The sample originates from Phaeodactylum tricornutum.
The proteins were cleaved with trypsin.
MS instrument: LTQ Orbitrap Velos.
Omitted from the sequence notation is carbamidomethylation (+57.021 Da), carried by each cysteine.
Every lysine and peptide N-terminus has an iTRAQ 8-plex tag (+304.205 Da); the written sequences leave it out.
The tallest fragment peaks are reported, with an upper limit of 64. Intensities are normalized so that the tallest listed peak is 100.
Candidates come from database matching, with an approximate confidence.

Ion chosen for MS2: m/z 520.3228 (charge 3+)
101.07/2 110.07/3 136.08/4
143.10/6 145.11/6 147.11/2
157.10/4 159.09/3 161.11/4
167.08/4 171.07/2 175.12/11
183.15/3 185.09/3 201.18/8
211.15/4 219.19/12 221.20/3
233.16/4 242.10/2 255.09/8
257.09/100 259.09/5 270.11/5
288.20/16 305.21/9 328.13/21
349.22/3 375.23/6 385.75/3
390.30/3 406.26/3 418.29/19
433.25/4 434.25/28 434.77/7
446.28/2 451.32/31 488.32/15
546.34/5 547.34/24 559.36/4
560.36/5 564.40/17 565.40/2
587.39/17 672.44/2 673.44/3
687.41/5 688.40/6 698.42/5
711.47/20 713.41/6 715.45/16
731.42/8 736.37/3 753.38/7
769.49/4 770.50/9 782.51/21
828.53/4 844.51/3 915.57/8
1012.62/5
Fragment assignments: {"y1 +R": 175.12, "y2 +L": 288.20, "y3 +S": 375.23, "y4 +L": 488.32, "y5 +V": 587.39, "y6 +Q": 715.45, "y7 +L": 828.53, "y8 +S": 915.57, "y9 +P": 1012.62, "b1 +E": 434.25, "b2 +I": 547.34, "b4 +PS": 731.42, "b5 +L": 844.51, "y6-NH3": 698.42, "y6-H2O++": 349.22, "b4-H2O": 713.41, "Imm-Q": 101.07, "whole tag": 305.21}
Match: EIPSLQVLSLR, 99%
Formula: C63[13C]7H123N18[15N]O20
Theoretical neutral mass: 1557.9397 Da
Precursor error: +4.4 ppm
Backbone bonds with an ion: 10 of 10
Source protein: Uncharacterized protein (PHATRDRAFT_47656, B7G4F6)
Location: 706-716
Neutral mass: 1557.947 Da
Residues the ladder does not order: none